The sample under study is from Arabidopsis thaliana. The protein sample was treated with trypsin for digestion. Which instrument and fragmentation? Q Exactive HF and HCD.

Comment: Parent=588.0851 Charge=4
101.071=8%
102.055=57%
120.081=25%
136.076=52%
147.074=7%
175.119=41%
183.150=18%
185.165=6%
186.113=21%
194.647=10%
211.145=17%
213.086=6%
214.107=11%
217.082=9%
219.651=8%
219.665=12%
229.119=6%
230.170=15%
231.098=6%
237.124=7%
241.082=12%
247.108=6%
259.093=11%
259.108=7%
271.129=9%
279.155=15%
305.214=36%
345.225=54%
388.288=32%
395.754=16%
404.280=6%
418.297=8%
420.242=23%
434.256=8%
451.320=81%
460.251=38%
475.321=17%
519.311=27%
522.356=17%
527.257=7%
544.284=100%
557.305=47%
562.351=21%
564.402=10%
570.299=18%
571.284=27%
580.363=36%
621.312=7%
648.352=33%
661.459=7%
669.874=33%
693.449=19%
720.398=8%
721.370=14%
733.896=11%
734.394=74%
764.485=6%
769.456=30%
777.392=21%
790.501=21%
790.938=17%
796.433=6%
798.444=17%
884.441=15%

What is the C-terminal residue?
R (arginine).

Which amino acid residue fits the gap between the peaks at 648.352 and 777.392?
The gap equals 129.040 and corresponds to glutamate (E), which has a residue mass of 129.043.

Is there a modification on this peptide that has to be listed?
Yes. To be listed: a TMTpro tag on the N-terminus, a TMTpro tag on K6 and deamidation on N12.

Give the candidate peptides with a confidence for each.
  (tmtpro)-DVEEEK(tmtpro)EIVLPN(deam)GIR 0.99

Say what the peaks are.
175.119 is y1, 345.225 is y3, 460.251 is y4, 557.305 is y5, 279.155 is y5^2+, 769.456 is y7, 420.242 is b1, 519.311 is b2, 648.352 is b3, 777.392 is b4, 669.874 is b6^2+, 734.394 is b7^2+, 790.938 is b8^2+, 102.055 is imm. E, 305.214 is whole tag

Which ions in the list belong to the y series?
y1, y3, y4, y5 and y7.

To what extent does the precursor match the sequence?
Error in ppm: +1.2 (calculated m/z 588.0844).

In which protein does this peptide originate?
Peptidyl-prolyl cis-trans isomerase FKBP17-2, chloroplastic (FKBP17-2, Q9LDY5), residues 112 to 126.

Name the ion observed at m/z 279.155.
m/z 279.155 represents y5^2+, namely the last 5 residues (PNGIR), charge 2+.